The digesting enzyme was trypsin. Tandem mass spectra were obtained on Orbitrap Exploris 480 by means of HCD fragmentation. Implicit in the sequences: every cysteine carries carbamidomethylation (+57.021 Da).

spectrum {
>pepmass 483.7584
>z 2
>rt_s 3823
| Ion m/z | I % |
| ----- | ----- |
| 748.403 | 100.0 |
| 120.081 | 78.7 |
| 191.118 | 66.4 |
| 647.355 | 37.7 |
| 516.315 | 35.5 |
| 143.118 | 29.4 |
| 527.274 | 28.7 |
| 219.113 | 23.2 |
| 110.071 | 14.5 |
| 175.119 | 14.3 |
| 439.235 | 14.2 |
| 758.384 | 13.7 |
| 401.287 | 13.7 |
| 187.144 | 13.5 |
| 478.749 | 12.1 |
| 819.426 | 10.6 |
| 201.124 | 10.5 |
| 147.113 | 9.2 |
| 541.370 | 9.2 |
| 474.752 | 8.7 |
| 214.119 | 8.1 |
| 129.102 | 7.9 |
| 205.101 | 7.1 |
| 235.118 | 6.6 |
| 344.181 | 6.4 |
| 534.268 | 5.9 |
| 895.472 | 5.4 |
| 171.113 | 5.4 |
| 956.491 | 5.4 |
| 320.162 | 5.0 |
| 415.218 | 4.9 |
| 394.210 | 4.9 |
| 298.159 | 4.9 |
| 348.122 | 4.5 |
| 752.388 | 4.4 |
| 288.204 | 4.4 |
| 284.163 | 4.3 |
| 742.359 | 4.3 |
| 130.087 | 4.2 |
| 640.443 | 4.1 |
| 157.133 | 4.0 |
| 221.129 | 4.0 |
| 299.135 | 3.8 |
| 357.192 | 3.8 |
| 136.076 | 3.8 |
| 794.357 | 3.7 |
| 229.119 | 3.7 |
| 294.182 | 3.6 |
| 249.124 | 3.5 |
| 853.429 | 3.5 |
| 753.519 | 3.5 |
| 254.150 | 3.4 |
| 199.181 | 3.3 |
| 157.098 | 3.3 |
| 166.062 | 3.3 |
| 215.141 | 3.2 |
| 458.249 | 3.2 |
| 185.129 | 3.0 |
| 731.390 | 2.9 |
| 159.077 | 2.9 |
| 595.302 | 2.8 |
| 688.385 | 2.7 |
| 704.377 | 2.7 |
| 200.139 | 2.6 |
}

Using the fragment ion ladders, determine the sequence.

Charge 2+ and m/z 483.7584 put the neutral mass of the precursor at 965.502 Da.

The y-ion series, read from the C-terminus, with a start of 19.018 (water plus a proton):
y1 175.119: +156.101 = R
y2 288.204: +113.085 = L/I
y3 401.287: +113.083 = L/I
y4 516.315: +115.028 = D
y5 647.355: +131.040 = M
y6 748.403: +101.048 = T
y7 895.472: +147.069 = F
Last y -> MH+ (whole peptide): 71.04 = A

b series | from N-terminus | start H+ (1.007):
b2 219.113: +218.106 = a gap consistent with A + F
b3 320.162: +101.049 = T

AFTMDILR matches; calculated mass 965.500 Da. The masses do not tell L from I, so that choice is not read from the ladders.

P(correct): 99%
Peaks accounted for:
y1 175.12
y2 288.20
y3 401.29
y4 516.32
y5 647.36
y6 748.40
y7 895.47
b2 219.11
b3 320.16
y7-H2O^2+ 439.24
a2 191.12
p-H2O^2+ 474.75
internal DI-CO 201.12
internal FT-CO 221.13
internal DI 229.12
internal FT 249.12
internal TMD 348.12
immonium F 120.08